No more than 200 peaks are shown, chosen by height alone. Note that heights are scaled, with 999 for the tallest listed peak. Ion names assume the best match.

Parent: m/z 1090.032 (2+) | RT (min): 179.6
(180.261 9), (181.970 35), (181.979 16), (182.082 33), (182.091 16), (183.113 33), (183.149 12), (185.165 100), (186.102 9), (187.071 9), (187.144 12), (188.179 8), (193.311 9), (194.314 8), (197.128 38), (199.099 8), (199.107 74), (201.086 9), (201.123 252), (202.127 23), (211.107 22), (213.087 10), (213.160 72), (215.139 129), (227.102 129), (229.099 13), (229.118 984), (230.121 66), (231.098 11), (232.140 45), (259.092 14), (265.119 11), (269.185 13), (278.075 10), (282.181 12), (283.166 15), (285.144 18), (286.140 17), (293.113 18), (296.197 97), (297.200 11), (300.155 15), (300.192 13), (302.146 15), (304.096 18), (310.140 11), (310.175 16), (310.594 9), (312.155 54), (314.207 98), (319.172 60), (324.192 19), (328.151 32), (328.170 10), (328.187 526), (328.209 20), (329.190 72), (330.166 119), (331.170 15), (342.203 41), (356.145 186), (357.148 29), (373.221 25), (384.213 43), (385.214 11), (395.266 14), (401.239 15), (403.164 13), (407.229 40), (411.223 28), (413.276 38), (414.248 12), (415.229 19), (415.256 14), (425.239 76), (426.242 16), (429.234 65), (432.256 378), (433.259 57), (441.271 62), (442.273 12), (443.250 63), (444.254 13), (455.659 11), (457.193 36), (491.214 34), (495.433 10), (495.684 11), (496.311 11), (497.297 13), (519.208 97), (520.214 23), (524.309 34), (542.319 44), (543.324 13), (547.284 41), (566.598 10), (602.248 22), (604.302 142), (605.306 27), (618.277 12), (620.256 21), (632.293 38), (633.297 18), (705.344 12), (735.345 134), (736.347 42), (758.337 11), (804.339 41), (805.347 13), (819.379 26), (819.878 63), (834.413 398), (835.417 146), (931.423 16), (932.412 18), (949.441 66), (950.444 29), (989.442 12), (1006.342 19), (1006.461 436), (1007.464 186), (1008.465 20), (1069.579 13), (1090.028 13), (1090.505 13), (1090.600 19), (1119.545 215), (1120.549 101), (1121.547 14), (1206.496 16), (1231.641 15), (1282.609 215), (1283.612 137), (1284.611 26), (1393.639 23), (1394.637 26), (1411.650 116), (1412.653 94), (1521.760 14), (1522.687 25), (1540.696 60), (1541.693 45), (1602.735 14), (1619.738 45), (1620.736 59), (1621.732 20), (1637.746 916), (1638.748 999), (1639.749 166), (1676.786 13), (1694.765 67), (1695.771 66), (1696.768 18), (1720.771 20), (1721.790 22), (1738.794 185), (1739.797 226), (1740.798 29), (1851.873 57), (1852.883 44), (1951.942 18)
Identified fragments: y(2) +GR at 232.140, y(3) +S at 319.172, y(4) +L at 432.256, y(5) +D at 547.284, y(6) +G at 604.302, y(7) +M at 735.345, y(8) +V at 834.413, y(9) +D at 949.441, y(10) +G at 1006.461, y(11) +L at 1119.545, y(12) +Y at 1282.609, y(13) +E at 1411.650, y(14) +E at 1540.696, y(15) +P at 1637.746, y(15)²⁺ at 819.379, y(16) +T at 1738.794, y(17) +I at 1851.873, b(2) +VE at 229.118, b(3) +V at 328.187, b(4) +I at 441.271, b(5) +T at 542.319, y(3)-NH3 at 302.146, y(4)-H2O at 414.248, y(4)-NH3 at 415.229, y(9)-H2O at 931.423, y(9)-NH3 at 932.412, y(10)-NH3 at 989.442, y(13)-H2O at 1393.639, y(14)-H2O at 1522.687, y(15)-H2O at 1619.738, y(16)-H2O at 1720.771, b(2)-H2O at 211.107, b(3)-H2O at 310.175, b(5)-H2O at 524.309, a(2) at 201.123, a(3) at 300.192, a(4) at 413.276, p²⁺ at 1090.028, int. VI-CO at 185.165, int. IT-CO at 187.144, int. IT-H2O at 197.128, int. TP at 199.107, int. VI at 213.160, int. IT at 215.139, int. PE at 227.102, int. EE-CO at 231.098, int. EE at 259.092, int. EY-CO at 265.119, int. LGD at 286.140, int. EY at 293.113, int. VIT-H2O at 296.197, int. MGD at 304.096, int. TPE-H2O at 310.140, int. VIT at 314.207, int. EVI-H2O at 324.192, int. TPE at 328.151, int. EVI at 342.203, int. PEE at 356.145, int. GDVM at 403.164, int. EVIT at 443.250, int. TPEE at 457.193, int. PEEY at 519.208, int. PEEYL at 632.293, a(2) 13C at 202.127, b(2) 13C at 230.121, int. VIT-H2O 13C at 297.200, b(3) 13C at 329.190, int. PEE 13C at 357.148, y(4) 13C at 433.259, b(4) 13C at 442.273, int. EVIT 13C at 444.254, int. PEEY 13C at 520.214, b(5) 13C at 543.324, y(6) 13C at 605.306, int. PEEYL 13C at 633.297, y(7) 13C at 736.347, y(8) 13C at 835.417, y(9) 13C at 950.444, y(10) 13C at 1007.464, y(10) 13C2 at 1008.465, y(11) 13C at 1120.549, y(11) 13C2 at 1121.547, y(12) 13C at 1283.612, y(12) 13C2 at 1284.611, y(13)-H2O 13C at 1394.637, y(13) 13C at 1412.653, y(14) 13C at 1541.693, y(15)-H2O 13C at 1620.736, y(15)-H2O 13C2 at 1621.732, y(15) 13C at 1638.748, y(15) 13C2 at 1639.749, y(16) 13C at 1739.797, y(16) 13C2 at 1740.798, y(17) 13C at 1852.883
Sequence: VEVITPEEYLGDVMGDLSGR
Probability: 0.99
PTMs: none
Monoisotopic mass: 2178.0515 Da
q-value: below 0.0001
Protein: Elongation factor G (fusA-1, Q8KAG9)
Position in protein: 615-634
Protein's organism: Chlorobaculum tepidum
Measured neutral mass: 2178.049 Da
Stretches of unproven order: V1-E2, G19-R20

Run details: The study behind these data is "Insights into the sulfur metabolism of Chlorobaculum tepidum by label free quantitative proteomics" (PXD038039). Sample: Chlorobaculum tepidum TLS. Sample details: material: whole cell lysate; time: 20 hours post incubation. The enzyme used for digestion was trypsin. Fragmentation was done with HCD.